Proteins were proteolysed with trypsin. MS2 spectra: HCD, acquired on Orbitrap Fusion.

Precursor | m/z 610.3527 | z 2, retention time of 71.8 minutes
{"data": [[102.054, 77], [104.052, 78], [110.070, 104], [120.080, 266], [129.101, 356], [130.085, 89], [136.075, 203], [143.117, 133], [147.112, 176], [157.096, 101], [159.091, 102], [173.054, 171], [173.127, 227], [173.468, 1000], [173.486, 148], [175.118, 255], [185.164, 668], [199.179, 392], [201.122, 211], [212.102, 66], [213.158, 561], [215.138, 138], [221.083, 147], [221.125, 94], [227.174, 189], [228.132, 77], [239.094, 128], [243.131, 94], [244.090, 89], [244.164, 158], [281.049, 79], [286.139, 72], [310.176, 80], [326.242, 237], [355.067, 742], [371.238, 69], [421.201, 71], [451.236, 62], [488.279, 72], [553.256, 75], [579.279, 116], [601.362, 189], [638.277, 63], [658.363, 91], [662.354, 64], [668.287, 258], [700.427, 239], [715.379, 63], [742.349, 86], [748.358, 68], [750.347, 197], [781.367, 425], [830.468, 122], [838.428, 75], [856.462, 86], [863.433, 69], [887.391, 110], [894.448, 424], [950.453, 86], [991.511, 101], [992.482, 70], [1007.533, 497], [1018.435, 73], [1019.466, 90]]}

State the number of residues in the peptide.
Peptide length = 10 residues.

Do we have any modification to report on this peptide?
No, nothing to report.

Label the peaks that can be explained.
y1 +K 147.112, y2 +Y 310.176, y4 +DQ 553.256, y5 +D 668.287, y6 +I 781.367, y7 +L 894.448, y8 +L 1007.533, b2 +VL 213.158, b3 +L 326.242, y1-H2O 129.101, y1-NH3 130.085, y3-NH3 421.201, a2 185.164, Imm-Y 136.075

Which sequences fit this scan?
{"VLLLIDDQYK": "99%"}
Probable co-eluting peptide: HQTFLDLNPTMGVPVR (3+, m/z 608.99): y1 175.118, y3 371.238, y6 658.363, b6 742.349, y8 856.462